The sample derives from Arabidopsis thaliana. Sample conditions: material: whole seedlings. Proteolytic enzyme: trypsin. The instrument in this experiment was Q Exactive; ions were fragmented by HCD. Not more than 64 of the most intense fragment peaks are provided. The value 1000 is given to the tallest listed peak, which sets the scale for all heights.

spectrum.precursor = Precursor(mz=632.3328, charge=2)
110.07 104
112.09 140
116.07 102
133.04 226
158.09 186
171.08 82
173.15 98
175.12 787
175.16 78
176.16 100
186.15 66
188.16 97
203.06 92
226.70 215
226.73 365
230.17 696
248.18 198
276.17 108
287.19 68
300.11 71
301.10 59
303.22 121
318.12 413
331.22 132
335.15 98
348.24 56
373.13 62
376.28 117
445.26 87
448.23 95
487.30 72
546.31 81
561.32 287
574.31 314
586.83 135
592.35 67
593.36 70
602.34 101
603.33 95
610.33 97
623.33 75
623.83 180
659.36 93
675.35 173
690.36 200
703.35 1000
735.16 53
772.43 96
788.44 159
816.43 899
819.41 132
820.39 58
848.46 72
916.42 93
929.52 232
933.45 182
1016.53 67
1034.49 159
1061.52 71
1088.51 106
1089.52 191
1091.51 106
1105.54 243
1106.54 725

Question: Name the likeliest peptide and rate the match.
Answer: {"(+229.16)-TNEELIC(+57.02)R": "good, 90%"}

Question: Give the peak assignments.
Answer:
y(1) 175.12
y(2) 335.15
y(3) 448.23
y(4) 561.32
y(5) 690.36
y(6) 819.41
y(7) 933.45
b(1) 331.22
b(2) 445.26
b(3) 574.31
b(4) 703.35
b(5) 816.43
b(6) 929.52
y(1)-NH3 158.09
y(2)-NH3 318.12
y(7)-NH3 916.42
a(1) 303.22
a(3) 546.31
a(4) 675.35
a(5) 788.44
precursor-H2O^2 623.33
precursor-NH3^2 623.83
NEE internal 373.13
imm(R-NH3) 112.09
imm(C(cam)) 133.04
cleaved tag 230.17